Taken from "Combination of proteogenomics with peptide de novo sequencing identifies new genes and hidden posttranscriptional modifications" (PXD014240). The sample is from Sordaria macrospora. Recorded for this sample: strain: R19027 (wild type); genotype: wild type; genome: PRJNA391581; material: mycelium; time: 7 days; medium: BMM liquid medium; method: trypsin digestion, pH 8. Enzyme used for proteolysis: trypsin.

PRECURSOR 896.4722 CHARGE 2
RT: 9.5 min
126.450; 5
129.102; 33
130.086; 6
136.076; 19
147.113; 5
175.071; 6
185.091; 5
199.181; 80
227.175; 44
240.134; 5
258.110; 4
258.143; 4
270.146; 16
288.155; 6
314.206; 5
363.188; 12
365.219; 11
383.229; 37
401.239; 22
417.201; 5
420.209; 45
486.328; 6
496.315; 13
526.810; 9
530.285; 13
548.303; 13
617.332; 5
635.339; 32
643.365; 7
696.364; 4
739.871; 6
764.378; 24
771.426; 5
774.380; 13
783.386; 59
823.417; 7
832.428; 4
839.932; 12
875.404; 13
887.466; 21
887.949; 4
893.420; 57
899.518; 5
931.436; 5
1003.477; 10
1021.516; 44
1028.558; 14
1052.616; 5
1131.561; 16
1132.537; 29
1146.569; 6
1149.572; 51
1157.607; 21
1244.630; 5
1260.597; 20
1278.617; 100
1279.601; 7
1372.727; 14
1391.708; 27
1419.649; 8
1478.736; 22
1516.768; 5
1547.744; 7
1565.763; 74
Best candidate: IISSIEQKEESKGSEK
Estimated confidence: 0.99
Modified residues: none | Molecular formula: C75H130N20O30 | Calculated monoisotopic mass: 1790.9262 Da | Precursor error: +2.0 ppm | Bond coverage: 15 of 15 | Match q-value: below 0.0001 | Source protein: 14-3-3 domain-containing protein (SMACR_04577, A0A8S9A2I6) | Location: 42-57 | Organism: Sordaria macrospora | Neutral mass: 1790.930 Da | Order taken from the database: none
Assigned peaks:
y1 +K: 147.113
y3 +SE: 363.188
y4 +G: 420.209
y5 +K: 548.303
y6 +S: 635.339
y7 +E: 764.378
y8 +E: 893.420
y9 +K: 1021.516
y10 +Q: 1149.572
y11 +E: 1278.617
y12 +I: 1391.708
y13 +S: 1478.736
y13^2+: 739.871
y14 +S: 1565.763
y14^2+: 783.386
y15^2+ +I: 839.932
b2 +II: 227.175
b3 +S: 314.206
b4 +S: 401.239
b6 +IE: 643.365
b7 +Q: 771.426
b8 +K: 899.518
b9 +E: 1028.558
b10 +E: 1157.607
b11 +S: 1244.630
b12 +K: 1372.727
b14 +GS: 1516.768
b15^2+ +E: 823.417
y1-18: 129.102
y1-17: 130.086
y2-18: 258.143
y6-18: 617.332
y8-18: 875.404
y10-18: 1131.561
y10-17: 1132.537
y11-18: 1260.597
y14-18: 1547.744
y14-18^2+: 774.380
b4-18: 383.229
b5-18: 496.315
a2: 199.181
prec-18^2+: 887.466
prec-17^2+: 887.949
internal SS: 175.071
internal EQ: 258.110
internal ISS-18: 270.146
internal ISS: 288.155
internal SSIE: 417.201